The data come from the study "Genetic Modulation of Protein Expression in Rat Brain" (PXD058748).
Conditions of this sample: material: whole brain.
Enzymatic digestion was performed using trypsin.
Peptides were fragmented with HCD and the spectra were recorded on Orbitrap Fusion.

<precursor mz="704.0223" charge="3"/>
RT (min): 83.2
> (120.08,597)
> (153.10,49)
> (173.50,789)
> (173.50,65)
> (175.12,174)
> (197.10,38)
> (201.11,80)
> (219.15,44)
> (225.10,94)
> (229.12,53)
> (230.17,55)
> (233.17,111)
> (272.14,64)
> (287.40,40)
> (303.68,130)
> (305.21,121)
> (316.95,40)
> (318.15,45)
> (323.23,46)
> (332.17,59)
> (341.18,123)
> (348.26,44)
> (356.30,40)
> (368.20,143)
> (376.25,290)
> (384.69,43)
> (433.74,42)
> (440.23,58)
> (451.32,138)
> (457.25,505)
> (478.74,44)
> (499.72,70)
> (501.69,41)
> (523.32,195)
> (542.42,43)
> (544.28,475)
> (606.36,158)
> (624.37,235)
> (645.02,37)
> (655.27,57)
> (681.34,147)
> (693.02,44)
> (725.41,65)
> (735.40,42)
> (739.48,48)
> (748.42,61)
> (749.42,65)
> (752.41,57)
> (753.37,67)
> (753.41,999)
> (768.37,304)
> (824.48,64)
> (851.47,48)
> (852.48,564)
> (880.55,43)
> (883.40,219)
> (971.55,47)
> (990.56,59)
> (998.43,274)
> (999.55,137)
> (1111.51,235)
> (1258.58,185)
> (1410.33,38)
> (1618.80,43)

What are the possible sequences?
(+304.21)-AFTEVFLDDSHSPANR
ID confidence: 99%

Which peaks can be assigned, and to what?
{"imm F": 120.08, "y1": 175.12, "int. SH-CO": 197.10, "int. SH": 225.10, "int. EV": 229.12, "y2-NH3": 272.14, "intact tag": 305.21, "y6-H2O++": 332.17, "y6++": 341.18, "a1": 348.26, "b1": 376.25, "y7++": 384.69, "y4-NH3": 440.23, "y4": 457.25, "y9++": 499.72, "b2": 523.32, "y5": 544.28, "b3-H2O": 606.36, "b3": 624.37, "y6": 681.34, "a4": 725.41, "b4-H2O": 735.40, "b4": 753.41, "y7": 768.37, "a5": 824.48, "b5": 852.48, "y8": 883.40, "a6": 971.55, "y9": 998.43, "b6": 999.55, "y10": 1111.51, "y11": 1258.58}

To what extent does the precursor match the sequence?
The theoretical m/z is 704.0223, which gives an error of 0.0 ppm.

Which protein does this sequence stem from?
Autophagy related 2B (Atg2b, F1MAF8), residues 723 to 738.

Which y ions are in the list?
y1, y4, y5, y6, y7, y8, y9, y10 and y11.

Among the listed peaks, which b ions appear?
b1, b2, b3, b4, b5 and b6.